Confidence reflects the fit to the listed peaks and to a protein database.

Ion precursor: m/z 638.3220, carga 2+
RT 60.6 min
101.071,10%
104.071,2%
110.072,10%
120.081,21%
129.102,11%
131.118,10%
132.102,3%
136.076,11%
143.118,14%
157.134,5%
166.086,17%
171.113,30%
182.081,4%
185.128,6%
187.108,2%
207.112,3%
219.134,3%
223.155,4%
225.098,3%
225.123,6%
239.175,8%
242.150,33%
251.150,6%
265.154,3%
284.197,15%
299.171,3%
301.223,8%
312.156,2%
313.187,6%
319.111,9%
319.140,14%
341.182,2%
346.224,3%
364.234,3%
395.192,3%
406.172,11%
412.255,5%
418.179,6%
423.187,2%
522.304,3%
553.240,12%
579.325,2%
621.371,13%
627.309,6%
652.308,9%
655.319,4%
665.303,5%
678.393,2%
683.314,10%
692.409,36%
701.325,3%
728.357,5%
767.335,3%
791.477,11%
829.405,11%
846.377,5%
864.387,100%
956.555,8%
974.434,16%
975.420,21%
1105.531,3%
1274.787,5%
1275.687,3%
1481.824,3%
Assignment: VAIQPDVFSHY (99%)
Mods: none | Elemental formula: C60H86N14O17 | Theoretical neutral mass: 1274.6295 Da | Mass error: -0.1 ppm | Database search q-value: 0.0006 | Taxon: Homo sapiens | Order taken from the database: V1-A2
Labelled peaks:
101.071,10% (imm Q)
104.071,2% (n/a)
110.072,10% (imm H)
120.081,21% (imm F)
129.102,11% (n/a)
131.118,10% (n/a)
132.102,3% (n/a)
136.076,11% (imm Y)
143.118,14% (a2)
157.134,5% (internal-AI-CO)
166.086,17% (n/a)
171.113,30% (b2)
182.081,4% (y1)
185.128,6% (internal-AI)
187.108,2% (n/a)
207.112,3% (n/a)
219.134,3% (n/a)
223.155,4% (n/a)
225.098,3% (internal-SH)
225.123,6% (n/a)
239.175,8% (n/a)
242.150,33% (internal-IQ)
251.150,6% (n/a)
265.154,3% (n/a)
284.197,15% (b3)
299.171,3% (n/a)
301.223,8% (n/a)
312.156,2% (internal-PDV)
313.187,6% (internal-AIQ)
319.111,9% (n/a)
319.140,14% (y2)
341.182,2% (n/a)
346.224,3% (n/a)
364.234,3% (n/a)
395.192,3% (n/a)
406.172,11% (y3)
412.255,5% (b4)
418.179,6% (n/a)
423.187,2% (n/a)
522.304,3% (n/a)
553.240,12% (y4)
579.325,2% (n/a)
621.371,13% (n/a)
627.309,6% (n/a)
652.308,9% (y5)
655.319,4% (n/a)
665.303,5% (n/a)
678.393,2% (n/a)
683.314,10% (internal-PDVFSH)
692.409,36% (n/a)
701.325,3% (n/a)
728.357,5% (n/a)
767.335,3% (y6)
791.477,11% (n/a)
829.405,11% (n/a)
846.377,5% (y7-H2O)
864.387,100% (y7)
956.555,8% (n/a)
974.434,16% (y8-H2O)
975.420,21% (y8-NH3)
1105.531,3% (y9)
1274.787,5% (n/a)
1275.687,3% (n/a)
1481.824,3% (n/a)

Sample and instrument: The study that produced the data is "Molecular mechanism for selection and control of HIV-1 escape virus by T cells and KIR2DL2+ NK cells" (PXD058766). Species in the dataset: Homo sapiens and Human immunodeficiency virus 1. Conditions of this sample: strain: CD4.221-C*12:02; material: B lymphoblastoid cells; treatment: HIV-1 NL4-3 PolV472A infection; genotype: virus Pol V472A mutant; time: 3 days post infection; extract: HLA class I peptides (W6/32 immunoprecipitation); fraction: odd fraction pool. There was no protease digestion in this experiment. Instrument used: Q Exactive HF.